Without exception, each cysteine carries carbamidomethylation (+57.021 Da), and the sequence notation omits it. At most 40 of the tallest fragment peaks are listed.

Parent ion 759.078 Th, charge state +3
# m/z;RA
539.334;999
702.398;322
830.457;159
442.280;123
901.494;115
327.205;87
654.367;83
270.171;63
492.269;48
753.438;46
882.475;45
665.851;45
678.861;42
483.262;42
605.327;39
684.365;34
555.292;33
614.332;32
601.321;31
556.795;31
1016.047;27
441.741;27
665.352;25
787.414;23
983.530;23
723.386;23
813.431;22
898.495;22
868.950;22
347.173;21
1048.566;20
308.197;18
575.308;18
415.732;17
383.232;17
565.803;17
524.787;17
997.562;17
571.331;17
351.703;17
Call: MIPTKPMVVETFAQYPPLGR, secure
Modifications: none
Chemical formula: C105H167N25O27S2
Calculated mass: 2274.1905 Da
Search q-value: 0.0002
Observed mass: 2274.212 Da
Residues the ladder does not order: M1-I2, P3-K5, P6-V8, P17-R20
Annotated peaks: y4 442.28, y5 539.33, y5(2+) 270.17, y6 702.40, y6(2+) 351.70, y7 830.46, y7(2+) 415.73, y8 901.49, y9 1048.57, y9(2+) 524.79, y10(2+) 575.31, y18(2+) 1016.05, b5 571.33, b8 898.50, b9 997.56, b11(2+) 614.33, b13(2+) 723.39, b14(2+) 787.41, b15(2+) 868.95, y7-NH3 813.43, b10-NH3(2+) 555.29, b11-H2O(2+) 605.33, b12-H2O(2+) 678.86, internal PPL 308.20, internal PTK 327.21, internal FAQ 347.17, internal PTKPMV 654.37

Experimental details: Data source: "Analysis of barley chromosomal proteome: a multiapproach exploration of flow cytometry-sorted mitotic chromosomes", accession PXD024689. Origin (species): Hordeum vulgare. Sample details: strain: Morex. The proteins were cleaved with trypsin. Spectrometer: maXis.